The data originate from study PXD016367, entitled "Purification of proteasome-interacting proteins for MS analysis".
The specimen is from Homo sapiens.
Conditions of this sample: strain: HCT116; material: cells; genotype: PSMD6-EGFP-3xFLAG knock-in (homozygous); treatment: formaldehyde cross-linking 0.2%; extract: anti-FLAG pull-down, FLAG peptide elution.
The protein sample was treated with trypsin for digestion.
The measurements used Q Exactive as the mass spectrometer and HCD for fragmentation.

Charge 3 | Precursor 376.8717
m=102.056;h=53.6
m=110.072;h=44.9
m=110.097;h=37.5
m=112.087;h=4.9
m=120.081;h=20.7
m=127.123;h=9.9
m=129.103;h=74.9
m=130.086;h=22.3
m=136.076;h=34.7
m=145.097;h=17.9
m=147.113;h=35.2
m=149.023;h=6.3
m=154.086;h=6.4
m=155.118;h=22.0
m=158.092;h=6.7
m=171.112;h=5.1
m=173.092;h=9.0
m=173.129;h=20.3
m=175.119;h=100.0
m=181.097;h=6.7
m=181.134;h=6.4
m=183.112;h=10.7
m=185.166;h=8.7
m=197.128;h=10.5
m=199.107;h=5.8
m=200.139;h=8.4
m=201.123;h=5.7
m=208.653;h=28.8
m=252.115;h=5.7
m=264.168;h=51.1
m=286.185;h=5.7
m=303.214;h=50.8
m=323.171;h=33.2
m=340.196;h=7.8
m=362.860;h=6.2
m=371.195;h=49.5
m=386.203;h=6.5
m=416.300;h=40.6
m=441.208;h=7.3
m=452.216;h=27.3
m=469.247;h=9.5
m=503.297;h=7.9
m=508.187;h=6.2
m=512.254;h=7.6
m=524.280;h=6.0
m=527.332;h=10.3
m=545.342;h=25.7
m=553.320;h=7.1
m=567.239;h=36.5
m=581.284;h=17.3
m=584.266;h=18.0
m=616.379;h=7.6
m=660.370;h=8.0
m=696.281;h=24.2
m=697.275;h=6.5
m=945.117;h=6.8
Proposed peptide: (+26.02)-KANEDELKR 0.35
Fragment ions:
* 102.056 = imm(E)
* 112.087 = imm(R-17)
* 127.123 = a(1)
* 155.118 = b(1)
* 158.092 = y(1)-17
* 175.119 = y(1)
* 200.139 = y(3)-17^2
* 208.653 = y(3)^2
* 264.168 = y(4)-18^2
* 286.185 = y(2)-17
* 303.214 = y(2)
* 323.171 = b(3)-17
* 340.196 = b(3)
* 371.195 = parent-17^3
* 386.203 = y(6)-18^2
* 416.300 = y(3)
* 452.216 = b(4)-17
* 469.247 = b(4)
* 527.332 = y(4)-18
* 545.342 = y(4)
* 567.239 = b(5)-17
* 584.266 = b(5)
* 660.370 = y(5)
* 696.281 = b(6)-17